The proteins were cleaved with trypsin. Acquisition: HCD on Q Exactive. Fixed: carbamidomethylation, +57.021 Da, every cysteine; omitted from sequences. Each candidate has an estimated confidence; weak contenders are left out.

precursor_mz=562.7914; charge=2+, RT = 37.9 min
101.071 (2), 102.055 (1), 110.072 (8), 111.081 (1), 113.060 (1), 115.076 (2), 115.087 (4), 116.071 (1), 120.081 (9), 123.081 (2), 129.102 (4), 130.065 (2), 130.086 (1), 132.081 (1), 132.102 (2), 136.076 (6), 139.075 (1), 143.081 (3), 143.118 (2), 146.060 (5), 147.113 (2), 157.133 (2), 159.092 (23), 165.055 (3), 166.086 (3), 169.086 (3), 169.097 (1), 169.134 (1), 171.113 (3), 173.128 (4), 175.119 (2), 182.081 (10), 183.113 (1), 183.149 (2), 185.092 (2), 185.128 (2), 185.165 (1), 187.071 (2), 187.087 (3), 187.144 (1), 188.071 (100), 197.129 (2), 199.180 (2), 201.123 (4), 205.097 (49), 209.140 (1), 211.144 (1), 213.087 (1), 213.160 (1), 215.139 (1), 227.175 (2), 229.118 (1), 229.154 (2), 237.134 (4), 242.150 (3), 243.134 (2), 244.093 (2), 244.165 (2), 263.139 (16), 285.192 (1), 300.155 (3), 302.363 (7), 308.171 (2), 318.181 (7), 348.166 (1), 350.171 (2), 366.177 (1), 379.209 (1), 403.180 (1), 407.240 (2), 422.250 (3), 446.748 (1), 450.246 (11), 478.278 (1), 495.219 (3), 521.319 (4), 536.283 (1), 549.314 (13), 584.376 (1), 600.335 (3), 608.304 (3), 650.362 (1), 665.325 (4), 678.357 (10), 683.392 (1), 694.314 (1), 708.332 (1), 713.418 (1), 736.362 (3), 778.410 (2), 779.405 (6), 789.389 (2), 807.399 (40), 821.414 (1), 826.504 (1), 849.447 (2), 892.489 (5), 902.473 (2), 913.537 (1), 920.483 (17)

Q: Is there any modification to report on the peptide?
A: None.

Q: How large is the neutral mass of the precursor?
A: Multiplying (m/z − 1.00728) by 2 gives a neutral mass of 1123.568 Da.

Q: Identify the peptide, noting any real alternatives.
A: AAGIHVEELW
Estimated confidence: 0.99

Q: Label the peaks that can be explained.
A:
  205.097 y1
  807.399 b8
  159.092 imm. W
  920.483 b9
  549.314 b6
  450.246 b5
  678.357 b7
  110.072 imm. H
  318.181 y2
  779.405 a8
  892.489 a9
  115.087 a2
  521.319 a6
  495.219 int. HVEE
  422.250 a5
  143.081 b2
  187.087 y1-H2O
  242.150 int. AGI
  789.389 b8-H2O
  902.473 b9-H2O
  308.171 int. GIH
  407.240 int. GIHV
  379.209 int. AGIH
  102.055 imm. E
  366.177 int. HVE
  348.166 int. HVE-H2O
  650.362 a7

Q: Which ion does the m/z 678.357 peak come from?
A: Assignment for m/z 678.357: b7, i.e. the first 7 residues (AAGIHVE), charge 1+.

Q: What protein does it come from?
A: Succinate dehydrogenase flavoprotein subunit (sdhA, A0AAN5KTJ4), residues 413 to 422.

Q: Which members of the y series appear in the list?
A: y1 and y2.

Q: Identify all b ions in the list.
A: b2, b5, b6, b7, b8 and b9.